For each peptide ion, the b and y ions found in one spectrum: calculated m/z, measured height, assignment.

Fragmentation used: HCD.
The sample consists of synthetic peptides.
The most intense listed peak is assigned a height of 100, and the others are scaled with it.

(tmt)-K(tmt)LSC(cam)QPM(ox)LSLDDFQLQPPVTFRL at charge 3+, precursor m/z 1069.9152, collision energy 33
288.203   1 <y2>
350.760   1 <b2^2>
366.724   1 <y6^2>
394.276   1 <b3^2>
415.250   13 <y7^2>
435.271   3 <y3>
474.291   3 <b4^2>
536.319   8 <y4>
538.320   25 <b5^2>
586.847   3 <b6^2>
587.428   5 <b1>
635.388   1 <y5>
660.364   22 <b7^2>
700.512   3 <b2>
716.906   11 <b8^2>
732.440   10 <y6>
760.422   15 <b9^2>
787.544   2 <b3>
816.965   4 <b10^2>
829.493   100 <y7>
874.478   9 <b11^2>
931.991   14 <b12^2>
947.575   3 <b4>
957.552   16 <y8>
1005.526   6 <b13^2>
1075.633   20 <b5>
1126.097   6 <b15^2>
1190.126   9 <b16^2>
1198.694   7 <y10>
1345.763   6 <y11>
1460.790   4 <y12>
1575.817   5 <y13>
1775.933   1 <y15>

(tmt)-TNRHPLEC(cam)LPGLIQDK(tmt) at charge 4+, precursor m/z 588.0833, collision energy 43
246.155   4 <y2^2>
301.185   25 <b3^2>
310.184   3 <y3^2>
331.218   2 <b1>
359.872   2 <b7^3>
369.714   7 <b4^2>
376.276   100 <y1>
413.215   6 <b8^3>
418.240   4 <b5^2>
445.261   1 <b2>
474.782   14 <b6^2>
491.303   73 <y2>
539.304   43 <b7^2>
601.362   15 <b3>
620.344   23 <b14^3>
675.861   57 <b9^2>
724.388   16 <b10^2>
732.445   10 <y4>
738.421   7 <b4>
752.898   91 <b11^2>
809.440   6 <b12^2>
902.551   1 <y6>
1077.600   3 <b7>
1237.631   1 <b8>
1350.715   3 <b9>

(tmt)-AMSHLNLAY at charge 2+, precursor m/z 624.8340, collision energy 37
182.081   3 <y1>
253.118   2 <y2>
301.207   4 <b1>
328.673   71 <b4^2>
385.215   30 <b5^2>
432.248   9 <b2>
442.237   100 <b6^2>
498.779   11 <b7^2>
519.280   42 <b3>
534.297   3 <b8^2>
656.339   56 <b4>
769.423   6 <b5>
883.466   4 <b6>

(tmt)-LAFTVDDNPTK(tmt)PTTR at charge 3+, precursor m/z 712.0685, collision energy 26
175.119   9 <y1>
276.167   1 <y2>
343.254   12 <b1>
414.291   6 <b2>
416.266   1 <y5^2>
474.267   9 <y4>
515.316   15 <y7^2>
561.360   4 <b3>
572.338   100 <y8^2>
629.851   48 <y9^2>
662.407   5 <b4>
736.899   2 <y11^2>
830.969   14 <b11^2>
860.957   5 <y13^2>
876.503   18 <b6>
896.476   15 <y14^2>
980.543   7 <b14^2>
991.530   31 <b7>
1202.625   1 <b9>

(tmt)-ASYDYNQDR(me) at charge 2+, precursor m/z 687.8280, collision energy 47
189.135   100 <y1>
301.207   32 <b1>
304.162   6 <y2>
388.239   31 <b2>
432.220   4 <y3>
546.263   3 <y4>
551.303   14 <b3>
666.330   83 <b4>
709.326   25 <y5>
824.353   3 <y6>
829.393   7 <b5>
943.436   3 <b6>
1074.449   2 <y8>

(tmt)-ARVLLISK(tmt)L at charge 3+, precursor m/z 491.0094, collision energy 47
132.102   7 <y1>
229.158   69 <b2^2>
278.692   15 <b3^2>
301.207   23 <b1>
335.234   27 <b4^2>
391.776   27 <b5^2>
448.318   5 <b6^2>
457.308   13 <b2>
489.360   28 <y2>
491.834   7 <b7^2>
556.377   9 <b3>
576.392   100 <y3>
669.461   23 <b4>
689.476   36 <y4>
782.545   24 <b5>
802.560   13 <y5>
895.629   5 <b6>
915.644   5 <y6>
982.661   11 <b7>